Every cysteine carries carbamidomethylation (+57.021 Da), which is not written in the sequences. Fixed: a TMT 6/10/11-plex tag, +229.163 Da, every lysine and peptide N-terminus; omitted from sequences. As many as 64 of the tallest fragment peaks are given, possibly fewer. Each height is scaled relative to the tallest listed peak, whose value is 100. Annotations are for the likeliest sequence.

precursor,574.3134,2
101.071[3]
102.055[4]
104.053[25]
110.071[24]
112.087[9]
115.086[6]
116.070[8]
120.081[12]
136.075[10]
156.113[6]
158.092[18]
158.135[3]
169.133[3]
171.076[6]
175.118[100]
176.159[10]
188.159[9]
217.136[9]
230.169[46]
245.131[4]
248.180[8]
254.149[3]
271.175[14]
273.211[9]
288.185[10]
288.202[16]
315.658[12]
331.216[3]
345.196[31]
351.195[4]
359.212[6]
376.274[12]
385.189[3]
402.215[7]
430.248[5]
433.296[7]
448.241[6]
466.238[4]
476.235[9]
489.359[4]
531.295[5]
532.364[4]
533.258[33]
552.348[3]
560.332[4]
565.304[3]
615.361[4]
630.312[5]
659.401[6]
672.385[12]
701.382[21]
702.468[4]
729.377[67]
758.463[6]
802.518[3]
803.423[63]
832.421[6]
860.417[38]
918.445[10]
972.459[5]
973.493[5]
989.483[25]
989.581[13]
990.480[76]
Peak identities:
175.118 y1 +R
288.202 y2 +L
615.361 y5 +PVM
672.385 y6 +G
803.423 y7 +M
402.215 y7(2+)
345.196 b1 +D
476.235 b2 +M
533.258 b3 +G
630.312 b4 +P
729.377 b5 +V
860.417 b6 +M
973.493 b7 +L
158.092 y1-17
271.175 y2-17
448.241 a2
701.382 a5
832.421 a6
565.304 p-18(2+)
217.136 int(ML-28)
245.131 int(ML)
254.149 int(GPV)
385.189 int(MGPV)
104.053 imm M
112.087 imm R-17
230.169 tag ion
Proposed peptides:
1. DMGPVMLR - 99%
Mods: only the fixed ones | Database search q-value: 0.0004 | Protein: Large proline-rich protein BAG6 (NEMVEDRAFT_v1g204128, A7RYS4) | Order not shown by the fragments: none

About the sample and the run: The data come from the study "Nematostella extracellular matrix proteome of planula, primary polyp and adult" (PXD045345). The sample originates from Nematostella vectensis. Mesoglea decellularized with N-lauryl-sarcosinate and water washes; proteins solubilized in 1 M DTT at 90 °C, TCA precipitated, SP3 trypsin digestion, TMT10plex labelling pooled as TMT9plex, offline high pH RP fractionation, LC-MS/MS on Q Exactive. Sample conditions: material: decellularized mesoglea (extracellular matrix). The proteins had been digested by trypsin. Mass spectrometer used: Q Exactive.